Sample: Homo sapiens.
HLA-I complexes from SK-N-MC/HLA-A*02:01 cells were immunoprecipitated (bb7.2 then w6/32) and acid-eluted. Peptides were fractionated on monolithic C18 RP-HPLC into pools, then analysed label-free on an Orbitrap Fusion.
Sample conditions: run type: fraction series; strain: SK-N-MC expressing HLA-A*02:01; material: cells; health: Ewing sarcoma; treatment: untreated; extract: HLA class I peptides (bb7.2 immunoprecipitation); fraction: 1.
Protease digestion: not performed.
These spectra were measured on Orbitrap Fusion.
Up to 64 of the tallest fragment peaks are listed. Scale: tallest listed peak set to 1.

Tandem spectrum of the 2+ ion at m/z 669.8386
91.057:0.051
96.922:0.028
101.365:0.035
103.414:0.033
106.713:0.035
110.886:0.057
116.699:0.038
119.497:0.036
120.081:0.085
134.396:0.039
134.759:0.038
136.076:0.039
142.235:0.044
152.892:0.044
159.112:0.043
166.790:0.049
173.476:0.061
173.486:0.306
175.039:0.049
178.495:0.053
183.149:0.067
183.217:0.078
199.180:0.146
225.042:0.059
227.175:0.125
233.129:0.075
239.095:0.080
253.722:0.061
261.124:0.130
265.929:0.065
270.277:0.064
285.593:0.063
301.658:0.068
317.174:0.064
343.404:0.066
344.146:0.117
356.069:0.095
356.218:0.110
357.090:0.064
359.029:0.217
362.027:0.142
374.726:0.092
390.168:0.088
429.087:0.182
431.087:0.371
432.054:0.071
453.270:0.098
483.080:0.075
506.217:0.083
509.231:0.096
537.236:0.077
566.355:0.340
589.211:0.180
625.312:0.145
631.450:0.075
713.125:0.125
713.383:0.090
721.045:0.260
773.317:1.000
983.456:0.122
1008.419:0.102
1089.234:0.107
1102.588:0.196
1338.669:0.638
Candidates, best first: {"LLEPIPYEFM[Oxidation]A": "99%"}
Modified residues: oxidation on M10
Mass error: +3.7 ppm
Intensity explained: 40%
Protein's organism: Homo sapiens
Precursor neutral mass: 1337.663 Da
Peak assignments: 773.317 -> y6 | 1338.669 -> precursor | 566.355 -> b5 | 1102.588 -> b9 | 199.180 -> a2 | 227.175 -> b2 | 983.456 -> y8 | 356.218 -> b3 | 453.270 -> b4 | 390.168 -> internal PYE | 120.081 -> imm. F | 537.236 -> internal PYEF | 136.076 -> imm. Y